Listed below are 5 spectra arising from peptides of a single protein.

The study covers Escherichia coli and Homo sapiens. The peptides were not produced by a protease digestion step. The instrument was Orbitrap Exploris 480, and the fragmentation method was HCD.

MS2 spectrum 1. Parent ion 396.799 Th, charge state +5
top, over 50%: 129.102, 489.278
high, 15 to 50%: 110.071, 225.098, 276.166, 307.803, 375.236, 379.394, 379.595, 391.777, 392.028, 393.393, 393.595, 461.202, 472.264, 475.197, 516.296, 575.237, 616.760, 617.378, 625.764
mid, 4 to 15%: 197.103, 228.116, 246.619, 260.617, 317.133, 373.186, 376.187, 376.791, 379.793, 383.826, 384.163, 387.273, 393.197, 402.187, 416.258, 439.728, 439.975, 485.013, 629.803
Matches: {"SHGTHEYHAETIKNVRT": "99%"}
Peaks accounted for:
110.071  imm H
197.103  a2
225.098  b2
260.617  b5++
276.166  y2
317.133  b8+++
375.236  y3
379.394  y16^5
379.595  y16^5 13C
379.793  y16^5 13C2
383.826  b10+++
384.163  b10+++ 13C
393.197  parent-H2O^5
393.393  parent-NH3^5
393.595  parent-NH3^5 13C
416.258  y7++
472.264  y8-NH3++
475.197  b8++
489.278  y4
516.296  y9++
575.237  b10++
616.760  b11-H2O++
617.378  y5
625.764  b11++

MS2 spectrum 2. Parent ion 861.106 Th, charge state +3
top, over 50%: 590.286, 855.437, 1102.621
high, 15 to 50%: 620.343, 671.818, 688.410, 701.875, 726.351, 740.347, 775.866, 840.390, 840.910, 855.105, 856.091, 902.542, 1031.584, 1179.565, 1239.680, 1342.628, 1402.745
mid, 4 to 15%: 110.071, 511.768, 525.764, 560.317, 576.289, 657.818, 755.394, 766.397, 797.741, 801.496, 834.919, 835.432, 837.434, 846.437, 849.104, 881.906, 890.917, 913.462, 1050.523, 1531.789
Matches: {"RLNFSHGTHEYHAETIKNVRTA": "99%"}
Peaks accounted for:
110.071  imm H
525.764  b9++
560.317  y5
590.286  b10++
620.343  y11++
671.818  b11++
688.410  y6
701.875  y12++
740.347  b12++
755.394  b6
766.397  y13++
775.866  b13++
801.496  y7
834.919  y14++
840.390  b14++
855.105  parent-H2O+++
855.437  parent-NH3+++
881.906  b15-H2O++
890.917  b15++
902.542  y8
913.462  b8
1031.584  y9
1050.523  b9
1102.621  y10
1179.565  b10
1239.680  y11
1342.628  b11
1402.745  y12
1531.789  y13

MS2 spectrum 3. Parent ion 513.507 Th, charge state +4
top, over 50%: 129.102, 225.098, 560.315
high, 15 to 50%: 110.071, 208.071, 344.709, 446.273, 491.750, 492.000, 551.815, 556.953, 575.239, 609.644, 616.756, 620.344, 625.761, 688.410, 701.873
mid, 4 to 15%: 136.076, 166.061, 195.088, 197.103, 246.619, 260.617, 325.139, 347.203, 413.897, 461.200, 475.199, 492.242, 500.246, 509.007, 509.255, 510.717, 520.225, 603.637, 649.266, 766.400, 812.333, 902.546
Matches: {"SHGTHEYHAETIKNVRTA": "99%"}
Peaks accounted for:
110.071  imm H
136.076  imm Y
195.088  internal HG
197.103  a2
225.098  b2
260.617  b5++
325.139  b6++
344.709  y6++
347.203  y3
413.897  y11+++
446.273  y4
475.199  b8++
491.750  y17++++
492.000  y17++++ 13C
509.007  parent-H2O++++
509.255  parent-NH3++++
510.717  b9++
520.225  b5
551.815  y10++
556.953  y14+++
560.315  y5
575.239  b10++
609.644  y16+++
616.756  b11-H2O++
620.344  y11++
625.761  b11++
649.266  b6
688.410  y6
701.873  y12++
766.400  y13++
812.333  b7
902.546  y8

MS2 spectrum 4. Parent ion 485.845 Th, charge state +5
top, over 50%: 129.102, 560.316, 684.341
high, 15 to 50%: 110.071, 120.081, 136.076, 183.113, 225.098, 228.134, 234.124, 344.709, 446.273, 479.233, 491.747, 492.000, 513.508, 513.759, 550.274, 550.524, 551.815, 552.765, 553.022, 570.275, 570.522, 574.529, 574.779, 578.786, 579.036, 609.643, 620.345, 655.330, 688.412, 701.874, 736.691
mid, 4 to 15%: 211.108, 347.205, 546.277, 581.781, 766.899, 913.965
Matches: {"LNFSHGTHEYHAETIKNVRTA": "99%"}
Peaks accounted for:
110.071  imm H
120.081  imm F
136.076  imm Y
211.108  b2-NH3
225.098  internal SH
228.134  b2
344.709  y6++
347.205  y3
446.273  y4
551.815  y10++
560.316  y5
609.643  y16+++
620.345  y11++
655.330  y17+++
684.341  y18+++
688.412  y6
701.874  y12++
913.965  y16++

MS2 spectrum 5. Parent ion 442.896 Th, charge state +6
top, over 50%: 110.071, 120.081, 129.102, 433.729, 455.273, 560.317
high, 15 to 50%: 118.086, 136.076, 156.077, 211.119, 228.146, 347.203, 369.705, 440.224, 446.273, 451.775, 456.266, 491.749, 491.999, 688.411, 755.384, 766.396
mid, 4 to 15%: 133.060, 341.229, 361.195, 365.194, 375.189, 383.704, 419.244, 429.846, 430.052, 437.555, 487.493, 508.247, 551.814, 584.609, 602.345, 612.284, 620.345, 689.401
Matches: {"ARLNFSHGTHEYHAETIKNVRTA": "99%"}
Peaks accounted for:
110.071  imm H
120.081  imm F
136.076  imm Y
211.119  b2-NH3
228.146  b2
341.229  b3
347.203  y3
446.273  y4
451.775  y8++
455.273  b4
551.814  y10++
560.317  y5
602.345  b5
620.345  y11++
688.411  y6
766.396  y13++

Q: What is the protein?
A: Pyruvate kinase PKM (PKM, P14618, Homo sapiens).

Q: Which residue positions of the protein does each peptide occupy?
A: ARLNFSHGTHEYHAETIKNVRTA (72-94), RLNFSHGTHEYHAETIKNVRTA (73-94), LNFSHGTHEYHAETIKNVRTA (74-94), SHGTHEYHAETIKNVRT (77-93), SHGTHEYHAETIKNVRTA (77-94).

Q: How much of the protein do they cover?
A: Residues covered: 23; residues in the protein: 531; coverage: 4%.